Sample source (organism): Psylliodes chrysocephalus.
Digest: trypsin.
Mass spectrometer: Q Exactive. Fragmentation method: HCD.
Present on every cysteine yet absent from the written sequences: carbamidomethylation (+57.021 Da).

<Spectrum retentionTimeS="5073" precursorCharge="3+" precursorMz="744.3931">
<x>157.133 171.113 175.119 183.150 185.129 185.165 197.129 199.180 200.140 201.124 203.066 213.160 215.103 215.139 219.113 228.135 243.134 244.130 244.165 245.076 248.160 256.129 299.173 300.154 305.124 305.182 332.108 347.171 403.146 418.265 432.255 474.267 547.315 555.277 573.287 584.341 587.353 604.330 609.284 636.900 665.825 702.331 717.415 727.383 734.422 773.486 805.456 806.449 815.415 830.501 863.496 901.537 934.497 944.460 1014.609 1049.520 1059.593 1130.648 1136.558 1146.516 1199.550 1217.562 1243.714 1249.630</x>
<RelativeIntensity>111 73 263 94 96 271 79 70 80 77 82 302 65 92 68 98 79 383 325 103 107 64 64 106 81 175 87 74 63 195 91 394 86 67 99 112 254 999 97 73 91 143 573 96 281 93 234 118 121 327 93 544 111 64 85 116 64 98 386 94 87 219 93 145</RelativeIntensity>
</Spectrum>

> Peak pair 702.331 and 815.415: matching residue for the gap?
The residue mass of leucine or isoleucine (L/I) is 113.084, which matches the gap of 113.084.

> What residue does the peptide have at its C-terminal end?
K, lysine.

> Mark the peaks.
  201.124 y4-NH3²⁺
  248.160 y2
  256.129 b3-H2O
  300.154 internal-EGL
  305.182 y3
  332.108 internal-ESD
  403.146 internal-ESDA
  418.265 y4
  547.315 y5
  555.277 b6-H2O
  573.287 b6
  604.330 y6
  702.331 b7
  717.415 y7
  815.415 b8
  830.501 y8
  901.537 y9
  944.460 b9
  1014.609 y10
  1146.516 b11
  1199.550 b12-H2O
  1217.562 b12

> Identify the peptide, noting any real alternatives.
ATTEGLEIESDAIAILGEIGTK (confidence 0.99)

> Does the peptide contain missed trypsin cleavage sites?
No missed sites.

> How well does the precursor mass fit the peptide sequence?
A theoretical m/z of 744.3933 puts the error at -0.2 ppm.